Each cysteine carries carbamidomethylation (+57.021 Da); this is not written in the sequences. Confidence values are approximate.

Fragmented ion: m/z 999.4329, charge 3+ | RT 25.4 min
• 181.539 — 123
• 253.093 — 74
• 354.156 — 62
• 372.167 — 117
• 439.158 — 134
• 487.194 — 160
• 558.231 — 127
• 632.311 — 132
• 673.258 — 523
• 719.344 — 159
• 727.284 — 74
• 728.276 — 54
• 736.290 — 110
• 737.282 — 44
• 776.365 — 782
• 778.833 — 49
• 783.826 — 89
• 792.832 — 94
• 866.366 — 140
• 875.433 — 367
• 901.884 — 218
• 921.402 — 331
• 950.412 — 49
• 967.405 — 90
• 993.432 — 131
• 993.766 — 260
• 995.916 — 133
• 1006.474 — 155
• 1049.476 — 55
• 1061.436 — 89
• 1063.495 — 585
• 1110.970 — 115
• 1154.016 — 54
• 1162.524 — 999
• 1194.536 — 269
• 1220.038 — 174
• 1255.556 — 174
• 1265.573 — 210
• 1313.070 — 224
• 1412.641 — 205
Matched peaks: 632.311 (y(6)) | 719.344 (y(7) +S) | 776.365 (y(8) +G) | 875.433 (y(9) +V) | 1006.474 (y(10) +M) | 1063.495 (y(11) +G) | 1194.536 (y(12) +M) | 1265.573 (y(13) +A) | 1412.641 (y(14) +F) | 1162.524 (y(22)^2) | 1220.038 (y(23)^2 +D) | 1255.556 (y(24)^2 +A) | 1313.070 (y(25)^2 +D) | 921.402 (y(26)^3 +H) | 950.412 (y(27)^3 +S) | 372.167 (b(3) +FSH) | 487.194 (b(4) +D) | 558.231 (b(5) +A) | 673.258 (b(6) +D) | 736.290 (b(13)^2) | 792.832 (b(14)^2 +I) | 866.366 (b(15)^2 +F) | 901.884 (b(16)^2 +A) | 967.405 (b(17)^2 +M) | 995.916 (b(18)^2 +G) | 1061.436 (b(19)^2 +M) | 1110.970 (b(20)^2 +V) | 1154.016 (y(22)-NH3^2) | 354.156 (b(3)-H2O) | 727.284 (b(13)-H2O^2) | 783.826 (b(14)-H2O^2) | 993.432 (parent-H2O^3) | 993.766 (parent-NH3^3) | 253.093 (HD internal) | 439.158 (HDAD internal)
Best candidate: FSHDADPEVSYNSIFAMGMVGSGTNNAR with a sodium ion in place of a proton (+21.982 Da) (unlocalised) (very likely)
Protein: 26S proteasome non-ATPase regulatory subunit 2 (PSMD2, Q13200)

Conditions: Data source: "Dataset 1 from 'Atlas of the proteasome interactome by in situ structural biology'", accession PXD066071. The sample was taken from Homo sapiens. Sample conditions: treatment: in situ SDA crosslinking with UV; fraction: SEC fraction 5. Peptides were generated by digestion with trypsin. Acquisition instrument: Orbitrap Eclipse.